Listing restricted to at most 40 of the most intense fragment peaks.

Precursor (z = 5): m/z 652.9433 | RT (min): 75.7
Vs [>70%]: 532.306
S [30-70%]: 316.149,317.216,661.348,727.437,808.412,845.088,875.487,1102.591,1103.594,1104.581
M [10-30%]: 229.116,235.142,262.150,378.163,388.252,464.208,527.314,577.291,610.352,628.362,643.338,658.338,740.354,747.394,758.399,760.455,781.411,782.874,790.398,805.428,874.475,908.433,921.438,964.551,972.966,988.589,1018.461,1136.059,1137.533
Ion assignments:
317.216,y3
388.252,y4
532.306,y6
661.348,y7
808.412,y8
908.433,y17^2
1136.059,y21^2
845.088,y23^3
527.314,b5
628.362,b6
727.437,b7
1104.581,b10
643.338,y7-H2O
790.398,y8-H2O
610.352,b6-H2O
229.116,internal DL
378.163,internal YVD
Best hit: VKDLATVYVDVLKDSGRDYVSQFEGSALGK isolated at M+1 - very likely, 90%
Modifications: none | Taxon: Homo sapiens | Precursor neutral mass: 3259.680 Da (M+1 peak)

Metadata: The sample originates from Homo sapiens. Digestion: trypsin. Fragmentation method: HCD.